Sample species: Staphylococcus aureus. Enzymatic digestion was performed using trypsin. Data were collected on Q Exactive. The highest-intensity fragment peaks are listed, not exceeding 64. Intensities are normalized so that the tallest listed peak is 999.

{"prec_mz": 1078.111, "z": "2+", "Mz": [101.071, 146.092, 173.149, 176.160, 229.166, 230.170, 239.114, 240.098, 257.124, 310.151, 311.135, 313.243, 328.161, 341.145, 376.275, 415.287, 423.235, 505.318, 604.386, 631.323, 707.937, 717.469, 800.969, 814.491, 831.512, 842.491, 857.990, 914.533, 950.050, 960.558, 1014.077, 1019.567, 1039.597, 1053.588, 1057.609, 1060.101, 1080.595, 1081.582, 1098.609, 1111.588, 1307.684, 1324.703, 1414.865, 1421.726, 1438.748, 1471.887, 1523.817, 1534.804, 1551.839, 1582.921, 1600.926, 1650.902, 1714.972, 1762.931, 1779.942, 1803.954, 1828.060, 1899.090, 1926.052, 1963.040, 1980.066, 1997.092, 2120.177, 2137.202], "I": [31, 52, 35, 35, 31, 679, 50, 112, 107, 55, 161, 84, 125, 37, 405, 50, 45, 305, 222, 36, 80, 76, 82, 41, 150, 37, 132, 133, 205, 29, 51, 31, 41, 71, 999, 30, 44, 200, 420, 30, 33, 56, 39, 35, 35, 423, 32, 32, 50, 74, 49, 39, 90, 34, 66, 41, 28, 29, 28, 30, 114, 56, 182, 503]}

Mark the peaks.
101.07 (a1), 230.17 (intact tag), 239.11 (b2-H2O), 240.10 (b2-NH3), 257.12 (b2), 310.15 (b3-H2O), 311.14 (b3-NH3), 328.16 (b3), 341.15 (internal-PEN), 376.28 (y1), 415.29 (internal-GK[+229.1629]), 423.24 (b4-H2O), 505.32 (y2), 604.39 (y3), 707.94 (y8++), 717.47 (y4), 800.97 (y10++), 814.49 (y5-NH3), 831.51 (y5), 857.99 (y11++), 914.53 (y12++), 950.05 (y13++), 960.56 (y6), 1014.08 (y14++), 1039.60 (y7-H2O), 1057.61 (y7), 1080.60 (b8-H2O), 1081.58 (b8-NH3), 1098.61 (b8), 1307.68 (b10-NH3), 1324.70 (b10), 1414.87 (y8), 1421.73 (b11-NH3), 1438.75 (b11), 1471.89 (y9), 1534.80 (b12-NH3), 1551.84 (b12), 1582.92 (y10-H2O), 1600.93 (y10), 1650.90 (b13), 1714.97 (y11), 1762.93 (b14-NH3), 1779.94 (b14), 1828.06 (y12), 1899.09 (y13)

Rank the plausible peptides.
1) QQALNEGK[+229.1629]PENIVEK[+229.1629] - 99%

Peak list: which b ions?
b2, b3, b8, b10, b11, b12, b13 and b14.